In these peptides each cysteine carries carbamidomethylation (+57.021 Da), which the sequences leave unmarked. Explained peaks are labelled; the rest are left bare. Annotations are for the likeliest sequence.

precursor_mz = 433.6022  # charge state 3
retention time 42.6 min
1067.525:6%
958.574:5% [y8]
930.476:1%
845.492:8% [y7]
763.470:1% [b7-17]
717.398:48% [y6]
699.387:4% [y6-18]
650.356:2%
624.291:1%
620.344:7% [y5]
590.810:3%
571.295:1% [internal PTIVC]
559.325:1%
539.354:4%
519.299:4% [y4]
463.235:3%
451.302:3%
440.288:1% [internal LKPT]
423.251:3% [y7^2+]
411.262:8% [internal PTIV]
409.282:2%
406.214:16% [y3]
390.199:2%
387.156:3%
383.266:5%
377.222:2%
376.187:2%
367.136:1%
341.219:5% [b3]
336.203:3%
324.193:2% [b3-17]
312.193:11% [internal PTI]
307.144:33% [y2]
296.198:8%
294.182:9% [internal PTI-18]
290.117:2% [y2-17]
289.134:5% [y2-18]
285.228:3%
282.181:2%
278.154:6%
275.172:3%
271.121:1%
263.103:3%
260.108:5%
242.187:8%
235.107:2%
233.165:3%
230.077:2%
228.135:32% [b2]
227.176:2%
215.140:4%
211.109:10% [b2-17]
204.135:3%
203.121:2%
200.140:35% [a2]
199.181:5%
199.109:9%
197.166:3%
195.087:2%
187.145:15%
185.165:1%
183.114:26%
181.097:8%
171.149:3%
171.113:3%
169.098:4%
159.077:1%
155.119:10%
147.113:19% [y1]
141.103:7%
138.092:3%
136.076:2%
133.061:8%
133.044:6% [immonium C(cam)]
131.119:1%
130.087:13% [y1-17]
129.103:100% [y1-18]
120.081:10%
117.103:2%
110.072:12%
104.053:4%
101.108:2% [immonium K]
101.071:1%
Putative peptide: LNILKPTIVCK
Certainty: secure, 99%
Theoretical neutral mass: 1297.7792 Da
Precursor mass error: +4.3 ppm
Backbone bonds with an ion: 9 of 10
Protein: Cysteine--tRNA ligase (cysS, A0A0B7GS82)
Measured neutral mass: 1297.785 Da

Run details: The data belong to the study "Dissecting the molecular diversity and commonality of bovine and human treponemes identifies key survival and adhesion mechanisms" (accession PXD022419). Sample details: material: cell pellet. Digestion enzyme: trypsin. The mass spectrometer used for acquisition was Q Exactive.